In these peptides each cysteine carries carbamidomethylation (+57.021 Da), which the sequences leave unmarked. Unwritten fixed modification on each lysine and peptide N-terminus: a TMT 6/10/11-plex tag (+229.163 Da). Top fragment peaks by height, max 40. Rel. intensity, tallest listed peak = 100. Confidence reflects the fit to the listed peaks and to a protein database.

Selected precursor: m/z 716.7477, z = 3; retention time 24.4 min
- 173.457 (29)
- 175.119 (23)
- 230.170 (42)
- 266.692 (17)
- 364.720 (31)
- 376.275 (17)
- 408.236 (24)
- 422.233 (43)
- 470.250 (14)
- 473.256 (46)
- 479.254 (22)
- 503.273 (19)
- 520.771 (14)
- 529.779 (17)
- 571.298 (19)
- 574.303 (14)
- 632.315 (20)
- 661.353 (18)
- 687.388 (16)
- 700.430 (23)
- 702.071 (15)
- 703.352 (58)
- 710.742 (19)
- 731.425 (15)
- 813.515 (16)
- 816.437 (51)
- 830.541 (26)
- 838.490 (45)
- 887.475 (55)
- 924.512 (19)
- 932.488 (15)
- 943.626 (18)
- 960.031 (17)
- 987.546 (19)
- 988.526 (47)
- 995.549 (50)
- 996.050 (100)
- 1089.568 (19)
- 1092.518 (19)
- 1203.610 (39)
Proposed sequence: AGDTLSGTCLLIANKR - near certain
Theoretical neutral mass: 2147.2138 Da | Intensity explained: 33% | Backbone bonds with an ion: 10 of 15 | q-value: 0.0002 | Protein match: Histone-arginine methyltransferase CARM1 (CARM1, Q86X55) | Protein's organism: Homo sapiens
Matched peaks:
175.119	y1
230.170	whole tag
266.692	y2(2+)
473.256	b3
574.303	b4
687.388	b5
700.430	y4-17
710.742	parent-18(3+)
731.425	y11(2+)
813.515	y5-17
830.541	y5
838.490	y13(2+)
924.512	y15(2+)
932.488	b8
943.626	y6
1092.518	b9

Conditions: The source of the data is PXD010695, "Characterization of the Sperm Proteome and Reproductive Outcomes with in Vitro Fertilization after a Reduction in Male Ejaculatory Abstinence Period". The biological source of the sample is Homo sapiens. Proteolytic enzyme: trypsin. Fragmentation was carried out by HCD, with Orbitrap Fusion as the instrument.